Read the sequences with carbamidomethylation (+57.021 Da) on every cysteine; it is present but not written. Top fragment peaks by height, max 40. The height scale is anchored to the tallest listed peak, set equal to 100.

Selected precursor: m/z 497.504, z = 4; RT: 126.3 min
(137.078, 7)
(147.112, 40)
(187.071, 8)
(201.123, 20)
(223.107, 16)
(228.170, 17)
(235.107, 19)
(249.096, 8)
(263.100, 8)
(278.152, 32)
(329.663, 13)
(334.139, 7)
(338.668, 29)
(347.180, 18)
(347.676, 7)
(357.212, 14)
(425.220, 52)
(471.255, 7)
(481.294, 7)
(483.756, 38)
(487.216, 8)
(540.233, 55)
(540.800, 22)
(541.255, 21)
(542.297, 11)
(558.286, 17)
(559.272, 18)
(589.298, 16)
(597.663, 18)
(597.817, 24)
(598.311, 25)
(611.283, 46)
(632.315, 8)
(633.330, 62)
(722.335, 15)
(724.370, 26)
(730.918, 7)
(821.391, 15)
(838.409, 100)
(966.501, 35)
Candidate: VKEN[+0.9840]SYADIKNLADFMK
Posterior probability: 65%
Next best: VKENSYADIKNLADFMK picked at isotope +1, probability 10%; another sequence or form, probability 25%
The 1 Da shift has two readings: isotope or deamidation.
Annotated peaks, assuming the first: y7 at 838.409; y11 2+ at 633.330; y3 at 425.220; y5 at 611.283; y1 at 147.112; y8 2+ at 483.756; y8 at 966.501; y2 at 278.152; y6 at 724.370; y10 2+ at 597.817; b5-H2O at 541.255; internal-YA at 235.107; b5 at 559.272; b2 at 228.170; y10-NH3 2+ at 589.298; y7-NH3 at 821.391; b6 at 722.335; b3 at 357.212; internal-DF at 263.100; b11 2+ at 632.315; internal-AD at 187.071; internal-ADF at 334.139; internal-DIKN at 471.255

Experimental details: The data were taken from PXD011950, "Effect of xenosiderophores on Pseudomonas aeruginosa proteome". The sample was prepared from Pseudomonas aeruginosa PAO1. Recorded for this sample: strain: PAO1; material: cell lysate; medium: iron-starvation medium. The protease used was trypsin. The instrument was Q Exactive.